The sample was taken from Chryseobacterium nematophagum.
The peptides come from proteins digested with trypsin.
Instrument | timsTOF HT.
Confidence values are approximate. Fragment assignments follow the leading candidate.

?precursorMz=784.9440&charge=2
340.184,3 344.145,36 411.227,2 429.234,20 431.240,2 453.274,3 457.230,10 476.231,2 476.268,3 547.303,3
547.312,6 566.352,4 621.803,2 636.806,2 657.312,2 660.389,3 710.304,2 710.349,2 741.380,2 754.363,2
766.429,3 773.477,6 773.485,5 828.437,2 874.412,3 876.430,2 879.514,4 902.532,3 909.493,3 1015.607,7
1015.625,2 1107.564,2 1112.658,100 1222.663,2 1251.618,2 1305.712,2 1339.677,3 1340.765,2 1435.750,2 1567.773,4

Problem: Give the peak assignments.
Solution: 344.145 -> b3 | 429.234 -> a4 | 453.274 -> int(IPLE) | 457.230 -> b4 | 476.268 -> y4 | 547.312 -> y5 | 566.352 -> int(PLELI) | 660.389 -> y6 | 773.477 -> y7 | 902.532 -> y8 | 909.493 -> b8 | 1015.607 -> y9 | 1112.658 -> y10 | 1222.663 -> b11 | 1340.765 -> y12

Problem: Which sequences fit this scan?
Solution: IDDIPLELIAEISK [99%]